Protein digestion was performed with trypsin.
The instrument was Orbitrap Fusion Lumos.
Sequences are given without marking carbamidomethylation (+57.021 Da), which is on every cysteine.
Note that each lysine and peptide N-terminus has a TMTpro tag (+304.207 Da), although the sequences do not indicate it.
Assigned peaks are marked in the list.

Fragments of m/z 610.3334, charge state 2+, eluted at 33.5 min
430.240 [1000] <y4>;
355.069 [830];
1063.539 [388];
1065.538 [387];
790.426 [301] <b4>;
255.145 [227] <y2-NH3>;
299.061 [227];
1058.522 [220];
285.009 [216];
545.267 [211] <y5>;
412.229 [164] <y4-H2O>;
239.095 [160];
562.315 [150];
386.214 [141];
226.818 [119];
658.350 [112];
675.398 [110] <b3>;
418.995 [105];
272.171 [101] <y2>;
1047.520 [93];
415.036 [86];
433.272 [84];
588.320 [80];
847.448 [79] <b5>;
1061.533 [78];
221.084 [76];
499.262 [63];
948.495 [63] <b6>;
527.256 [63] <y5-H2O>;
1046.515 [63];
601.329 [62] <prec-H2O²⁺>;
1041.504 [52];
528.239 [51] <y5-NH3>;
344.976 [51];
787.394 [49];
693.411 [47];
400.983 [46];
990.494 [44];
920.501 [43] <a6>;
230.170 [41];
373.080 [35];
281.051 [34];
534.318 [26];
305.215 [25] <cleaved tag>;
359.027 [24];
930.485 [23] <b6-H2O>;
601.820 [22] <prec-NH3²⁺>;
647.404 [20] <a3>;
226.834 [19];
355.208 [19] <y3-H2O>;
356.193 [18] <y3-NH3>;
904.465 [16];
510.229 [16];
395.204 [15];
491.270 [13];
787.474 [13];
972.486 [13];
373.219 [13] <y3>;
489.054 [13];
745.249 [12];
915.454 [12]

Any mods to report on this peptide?
No, there is none to report.

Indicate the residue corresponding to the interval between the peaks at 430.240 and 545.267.
The spacing comes out at 115.027. That corresponds to aspartate (D), residue mass 115.027.

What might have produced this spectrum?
{"IEQDGTPR": "98%"}